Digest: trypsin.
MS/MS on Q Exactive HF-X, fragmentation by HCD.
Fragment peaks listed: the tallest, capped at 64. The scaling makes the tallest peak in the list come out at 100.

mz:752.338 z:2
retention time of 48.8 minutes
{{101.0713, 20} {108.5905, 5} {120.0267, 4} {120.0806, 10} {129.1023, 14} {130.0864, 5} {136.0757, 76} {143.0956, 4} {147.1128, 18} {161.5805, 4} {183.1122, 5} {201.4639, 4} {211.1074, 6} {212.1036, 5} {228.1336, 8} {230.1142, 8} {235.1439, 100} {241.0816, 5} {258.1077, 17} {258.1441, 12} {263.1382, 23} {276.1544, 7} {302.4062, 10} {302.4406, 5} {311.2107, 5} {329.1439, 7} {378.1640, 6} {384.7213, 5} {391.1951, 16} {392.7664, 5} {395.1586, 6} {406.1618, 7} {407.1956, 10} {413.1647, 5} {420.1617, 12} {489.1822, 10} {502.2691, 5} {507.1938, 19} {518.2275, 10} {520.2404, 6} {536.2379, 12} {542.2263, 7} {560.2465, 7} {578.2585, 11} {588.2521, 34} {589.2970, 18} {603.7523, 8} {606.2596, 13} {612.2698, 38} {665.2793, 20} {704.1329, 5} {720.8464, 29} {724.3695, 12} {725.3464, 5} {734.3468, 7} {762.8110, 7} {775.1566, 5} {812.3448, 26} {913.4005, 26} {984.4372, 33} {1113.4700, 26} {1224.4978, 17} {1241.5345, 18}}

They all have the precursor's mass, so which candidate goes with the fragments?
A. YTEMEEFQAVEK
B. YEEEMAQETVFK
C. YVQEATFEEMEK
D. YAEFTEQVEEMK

C, sequence YVQEATFEEMEK. b and y ions matched to peaks: 2 for A, 1 for B, 13 for C and 4 for D.

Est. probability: 99%
Marked peaks: {"101.0713": "imm Q", "120.0806": "imm F", "129.1023": "y1-18", "130.0864": "y1-17", "136.0757": "imm Y", "147.1128": "y1", "228.1336": "internal-VQ", "230.1142": "internal-QE-28", "235.1439": "a2", "258.1077": "internal-QE", "258.1441": "y2-18", "263.1382": "b2", "276.1544": "y2", "329.1439": "internal-QEA", "378.1640": "internal-TFE", "391.1951": "b3", "406.1618": "internal-FEE", "407.1956": "y3", "518.2275": "y4-18", "520.2404": "b4", "536.2379": "y4", "612.2698": "y10-18^2+", "665.2793": "y5", "812.3448": "y6", "913.4005": "y7", "984.4372": "y8", "1113.4700": "y9", "1224.4978": "y10-17", "1241.5345": "y10"}